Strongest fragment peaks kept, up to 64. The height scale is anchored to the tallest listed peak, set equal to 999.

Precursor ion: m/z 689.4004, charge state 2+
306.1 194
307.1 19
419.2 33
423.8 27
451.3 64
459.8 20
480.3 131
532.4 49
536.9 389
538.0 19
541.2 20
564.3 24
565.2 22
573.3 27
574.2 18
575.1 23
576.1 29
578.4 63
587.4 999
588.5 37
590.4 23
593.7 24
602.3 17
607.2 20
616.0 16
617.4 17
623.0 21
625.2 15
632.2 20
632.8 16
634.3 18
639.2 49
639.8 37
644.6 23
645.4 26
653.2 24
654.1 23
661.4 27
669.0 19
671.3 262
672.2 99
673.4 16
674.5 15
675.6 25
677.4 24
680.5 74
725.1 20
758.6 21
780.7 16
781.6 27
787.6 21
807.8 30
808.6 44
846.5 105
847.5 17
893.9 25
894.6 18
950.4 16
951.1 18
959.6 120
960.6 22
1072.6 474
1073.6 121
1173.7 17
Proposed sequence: [+304.2071]-IDEAILITW [high, 99%]
Modifications: a TMTpro tag on the N-terminus | Formula: C59[13C]7H105N11[15N]2O18 | Precursor error: -1.0 ppm | Explained intensity: 29% | Cleavages seen: 5 of 8 | Taxon: Homo sapiens | Measured neutral mass: 1376.786 Da | Specificity: one end was not made by the enzyme
Assignments: b(7)+ at 1072.6, y(2)+ at 306.1, b(7)+ isotope at 1073.6, b(6)+ at 959.6, b(5)+ at 846.5, precursor-H2O++ at 680.5, y(4)+ at 532.4, y(3)+ at 419.2, y(5)+ at 645.4, b(8)+ at 1173.7, b(5)+ isotope at 847.5

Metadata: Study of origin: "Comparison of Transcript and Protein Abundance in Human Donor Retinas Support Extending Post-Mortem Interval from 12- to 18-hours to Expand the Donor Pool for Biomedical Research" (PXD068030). The analysed material came from Homo sapiens. Experimental condition: material: retina (macular punch inferior to fovea); mixed in multiplex: post-mortem interval 12 h and 18 h, 7 donors; fraction: high pH fraction 26% acetonitrile. Digestion of the proteins employed trypsin. Fragmentation by CID; spectra measured on Orbitrap Eclipse. The fragment scans are low resolution (about ±0.5 m/z).